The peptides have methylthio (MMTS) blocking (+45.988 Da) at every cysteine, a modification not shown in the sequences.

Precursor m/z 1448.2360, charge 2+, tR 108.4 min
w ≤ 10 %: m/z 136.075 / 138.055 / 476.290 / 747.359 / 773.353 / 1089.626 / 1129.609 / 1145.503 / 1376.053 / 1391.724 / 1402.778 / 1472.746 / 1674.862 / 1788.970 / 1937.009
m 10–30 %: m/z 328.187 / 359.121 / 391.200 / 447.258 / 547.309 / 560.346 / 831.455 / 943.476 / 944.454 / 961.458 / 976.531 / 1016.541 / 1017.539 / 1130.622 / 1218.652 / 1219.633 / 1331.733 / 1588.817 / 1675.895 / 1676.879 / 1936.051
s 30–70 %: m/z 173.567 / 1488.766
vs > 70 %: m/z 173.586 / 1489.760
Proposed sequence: GLYGINEDVFLSVPCILGQNGISDVVK [0.90]
Chemical formula: C129H207N31O40S2
Calculated monoisotopic mass: 2894.4558 Da
Mass error: +0.6 ppm
Matched intensity: 31%
Bonds covered: 11 of 26
Taxon: Mus musculus
Measured neutral mass: 2894.457 Da
Order taken from the database: G1-G4, I5-E7, F10-L11, S12-V13, C15-I16, G18-Q19, N20-I22, S23-K27
Annotation:
547.309	y5
831.455	y8
1016.541	y10
1129.609	y11
1391.724	y13
1488.766	y14
1674.862	y16
1017.539	y19++
391.200	b4
747.359	b7
961.458	b9
944.454	b9-NH3
359.121	internal-NED
447.258	internal-LYGI
136.075	immonium Y

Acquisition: organism=Mus musculus. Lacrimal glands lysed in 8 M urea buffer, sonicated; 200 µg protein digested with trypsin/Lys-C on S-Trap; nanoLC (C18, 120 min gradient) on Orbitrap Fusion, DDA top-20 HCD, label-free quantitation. The sample: material: lacrimal gland; strain: NOR/LtJ (NOD-derived); health: Sjögren's disease model (dry eye); time: 38 weeks of age; extract: urea lysate, S-Trap tryptic digest. Protein digestion was performed with trypsin. MS2 spectra: HCD, acquired on Orbitrap Fusion ETD.